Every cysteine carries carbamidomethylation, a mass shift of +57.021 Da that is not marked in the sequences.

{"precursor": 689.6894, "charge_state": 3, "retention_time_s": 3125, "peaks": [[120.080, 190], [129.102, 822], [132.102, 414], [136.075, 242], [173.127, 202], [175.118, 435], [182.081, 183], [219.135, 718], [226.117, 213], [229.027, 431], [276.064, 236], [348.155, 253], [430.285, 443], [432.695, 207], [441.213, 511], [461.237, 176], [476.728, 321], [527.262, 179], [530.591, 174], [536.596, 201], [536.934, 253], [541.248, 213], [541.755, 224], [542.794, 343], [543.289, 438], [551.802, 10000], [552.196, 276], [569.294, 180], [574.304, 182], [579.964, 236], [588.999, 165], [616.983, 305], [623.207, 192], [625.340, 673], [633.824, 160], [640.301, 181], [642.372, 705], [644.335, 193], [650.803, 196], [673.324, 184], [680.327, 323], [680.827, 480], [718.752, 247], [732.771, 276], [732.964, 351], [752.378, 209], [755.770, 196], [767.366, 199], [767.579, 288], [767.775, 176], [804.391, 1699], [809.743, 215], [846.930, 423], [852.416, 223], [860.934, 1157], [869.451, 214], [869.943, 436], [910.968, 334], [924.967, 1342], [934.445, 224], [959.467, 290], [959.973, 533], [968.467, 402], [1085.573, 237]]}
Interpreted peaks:
132.102 → y1 +L
219.135 → y2 +S
752.378 → b6
441.213 → b7^2 +E
476.728 → b8^2 +A
541.248 → b9^2 +E
804.391 → b14^2
860.934 → b15^2 +I
924.967 → b16^2 +Q
968.467 → b17^2 +S
432.695 → b7-NH3^2
934.445 → b8-H2O
852.416 → b15-NH3^2
959.467 → b17-H2O^2
959.973 → b17-NH3^2
541.755 → b9^2+i
Best candidate: KRSHENEAEALRGEIQSL, high
Modifications: none
Molecular formula: C85H143N29O31
Error: -2.0 ppm
From protein: Unconventional myosin-Va (MYO5A, Q9Y4I1)
Neutral mass: 2066.046 Da
Order not shown by the fragments: K1-N6, A10-E14

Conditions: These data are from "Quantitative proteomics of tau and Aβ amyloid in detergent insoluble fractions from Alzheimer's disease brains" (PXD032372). Species of origin: Homo sapiens. The proteins had been digested by Lys-N. Fragmentation: HCD; instrument: Orbitrap Eclipse.